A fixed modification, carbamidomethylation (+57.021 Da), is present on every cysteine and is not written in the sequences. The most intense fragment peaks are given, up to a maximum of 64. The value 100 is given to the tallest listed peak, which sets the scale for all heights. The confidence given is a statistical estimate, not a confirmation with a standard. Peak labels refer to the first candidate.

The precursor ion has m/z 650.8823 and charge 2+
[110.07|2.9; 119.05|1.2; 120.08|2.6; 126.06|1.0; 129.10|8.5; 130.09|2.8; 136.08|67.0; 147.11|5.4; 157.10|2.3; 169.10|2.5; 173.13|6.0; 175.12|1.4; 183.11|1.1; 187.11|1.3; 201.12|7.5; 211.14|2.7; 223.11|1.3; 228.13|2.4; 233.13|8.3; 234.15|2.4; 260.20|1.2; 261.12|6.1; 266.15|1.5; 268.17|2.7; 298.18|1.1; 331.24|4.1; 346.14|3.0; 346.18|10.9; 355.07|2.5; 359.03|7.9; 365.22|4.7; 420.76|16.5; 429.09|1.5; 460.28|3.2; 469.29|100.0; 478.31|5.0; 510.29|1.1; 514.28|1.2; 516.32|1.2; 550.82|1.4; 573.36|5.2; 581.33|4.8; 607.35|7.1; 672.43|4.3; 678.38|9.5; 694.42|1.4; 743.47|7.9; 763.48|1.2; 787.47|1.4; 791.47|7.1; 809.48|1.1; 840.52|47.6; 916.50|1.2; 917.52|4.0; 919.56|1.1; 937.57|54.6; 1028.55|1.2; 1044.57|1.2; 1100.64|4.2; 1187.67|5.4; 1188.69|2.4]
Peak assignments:
y(1) +K 147.11
y(2) +L 260.20
y(3) +A 331.24
y(4) +E 460.28
y(5) +I 573.36
y(6) +V 672.43
y(7) +A 743.47
y(8) +P 840.52
y(8)++ 420.76
y(9) +P 937.57
y(9)++ 469.29
y(10) +Y 1100.64
y(10)++ 550.82
y(11) +S 1187.67
b(2) +LS 201.12
y(1)-H2O 129.10
y(1)-NH3 130.09
y(9)-H2O 919.56
b(2)-H2O 183.11
b(3)-H2O 346.18
a(2) 173.13
int(PA) 169.10
int(YP-CO) 233.13
int(YP) 261.12
int(PPA) 266.15
int(PAV) 268.17
int(PPAV) 365.22
int(PPAVI) 478.31
int(PAVIE) 510.29
int(PAVIEA) 581.33
int(PPAVIE) 607.35
immonium Y 136.08
Sequence: LSYPPAVIEALK (very high)
Modifications: none
Theoretical neutral mass: 1299.7438 Da
Matched intensity: 85%
Bonds covered: 11 of 11
Protein: Dual specificity calcium/calmodulin-dependent 3',5'-cyclic nucleotide phosphodiesterase 1C (PDE1C, Q14123)
Residues: 153-164
Organism: Homo sapiens
Neutral mass: 1299.750 Da
Residues whose order the peaks leave open: none

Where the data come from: The specimen is from Homo sapiens. MS2 fragmentation method: HCD.